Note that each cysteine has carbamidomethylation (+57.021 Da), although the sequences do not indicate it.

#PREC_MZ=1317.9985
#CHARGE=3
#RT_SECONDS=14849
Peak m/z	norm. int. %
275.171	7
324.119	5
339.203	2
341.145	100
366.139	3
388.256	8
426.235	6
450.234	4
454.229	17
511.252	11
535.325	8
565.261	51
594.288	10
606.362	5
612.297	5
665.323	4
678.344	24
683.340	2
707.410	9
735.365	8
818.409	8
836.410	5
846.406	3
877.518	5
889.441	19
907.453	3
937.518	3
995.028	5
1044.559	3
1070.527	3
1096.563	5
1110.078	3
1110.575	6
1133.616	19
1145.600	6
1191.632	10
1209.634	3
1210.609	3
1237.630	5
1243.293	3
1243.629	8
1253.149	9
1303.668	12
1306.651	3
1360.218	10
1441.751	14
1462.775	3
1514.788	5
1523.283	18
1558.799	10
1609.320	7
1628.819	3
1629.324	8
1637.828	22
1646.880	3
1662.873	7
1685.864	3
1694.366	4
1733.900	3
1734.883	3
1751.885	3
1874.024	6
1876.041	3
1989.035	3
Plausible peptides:
1. [-17.0265]-QLPQDLGTAYYLTSQAMVDNLALRDGQEGITAFLQK (0.99)
Mods: cyclisation to pyroglutamate on the N-terminus; Formula: C175H275N45O57S; Calculated mass: 3950.9724 Da; Intensity explained: 85%; Protein's organism: Homo sapiens; Neutral mass: 3950.974 Da; Order not shown by the fragments: Q1-L2, P3-Q4, N20-L21, A22-L23, G26-E28, G29-I30, Q35-K36
Ion assignments:
y2	275.171
y3	388.256
y4	535.325
y5	606.362
y6	707.410
y8	877.518
y11	1191.632
y12	1306.651
y13	1462.775
y15	1646.880
y17	1874.024
y17++	937.518
y18	1989.035
y18++	995.028
y19++	1044.559
y20++	1110.078
y21++	1145.600
y22++	1209.634
y23++	1253.149
y24++	1303.668
y25++	1360.218
y26++	1441.751
y27++	1523.283
y28++	1558.799
y29++	1609.320
y30++	1637.828
y31++	1694.366
y32++	1751.885
y34+++	1243.293
b4	450.234
b5	565.261
b6	678.344
b7	735.365
b8	836.410
b9	907.453
b10	1070.527
y30-H2O++	1628.819
y30-NH3++	1629.324
y31-NH3++	1685.864
b8-H2O	818.409
b9-H2O	889.441
internal LPQ	339.203
internal PQD	341.145
internal LPQD	454.229
internal AYYL	511.252
internal PQDLGT	612.297
y20++ isotope	1110.575
y34+++ isotope	1243.629

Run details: This sample is of Homo sapiens origin. The sample: material: high-grade serous ovarian tumour tissue; clinical group: high-grade serous ovarian cancer. The digestion used trypsin. Ions fragmented via HCD.